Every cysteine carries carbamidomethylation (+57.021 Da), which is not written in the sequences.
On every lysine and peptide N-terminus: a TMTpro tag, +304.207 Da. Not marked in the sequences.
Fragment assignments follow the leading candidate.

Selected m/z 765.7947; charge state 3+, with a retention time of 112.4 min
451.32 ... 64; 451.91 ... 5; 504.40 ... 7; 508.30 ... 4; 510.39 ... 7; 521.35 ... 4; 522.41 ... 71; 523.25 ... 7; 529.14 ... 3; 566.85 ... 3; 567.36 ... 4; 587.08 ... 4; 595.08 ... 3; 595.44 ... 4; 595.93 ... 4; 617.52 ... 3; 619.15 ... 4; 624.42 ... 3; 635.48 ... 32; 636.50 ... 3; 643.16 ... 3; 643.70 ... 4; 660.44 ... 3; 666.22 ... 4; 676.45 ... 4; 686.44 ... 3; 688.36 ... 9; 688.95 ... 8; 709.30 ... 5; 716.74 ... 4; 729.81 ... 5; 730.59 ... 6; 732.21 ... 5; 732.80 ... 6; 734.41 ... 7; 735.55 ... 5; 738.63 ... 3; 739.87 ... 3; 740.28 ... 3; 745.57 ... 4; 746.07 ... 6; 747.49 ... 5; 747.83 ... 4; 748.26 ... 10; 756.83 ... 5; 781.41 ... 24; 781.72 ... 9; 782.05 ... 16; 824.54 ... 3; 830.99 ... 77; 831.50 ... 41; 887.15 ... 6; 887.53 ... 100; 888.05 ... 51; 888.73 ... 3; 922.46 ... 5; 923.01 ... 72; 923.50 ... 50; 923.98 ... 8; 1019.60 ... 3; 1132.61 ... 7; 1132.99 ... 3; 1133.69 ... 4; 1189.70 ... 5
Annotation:
  451.32 y_1+
  522.41 y_2+
  635.48 y_3+
  734.41 y_4+
  1019.60 b_6+
  1132.61 b_7+
  1189.70 b_8+
  688.36 b_9++
  781.41 b_11++
  830.99 b_12++
  887.53 b_13++
  923.01 b_14++
  523.25 y_2+ 13C
  636.50 y_3+ 13C
Best hit: INLINFIGWDAVLAK (prob. 99%)
Chemical formula: C97[13C]14H177N21[15N]4O26
Precursor error: -1.1 ppm
Explained intensity: 57%
Backbone bonds with an ion: 8 of 14
Taxon: Streptomyces formicae
Order taken from the database: I1-F6, D10-A11

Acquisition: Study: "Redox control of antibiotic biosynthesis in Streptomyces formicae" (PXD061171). The sample under study is from Streptomyces formicae. Enzyme used for proteolysis: trypsin. Note that the data were acquired on Orbitrap Eclipse with CID fragmentation. MS2 resolution: low (0.5 m/z tolerance).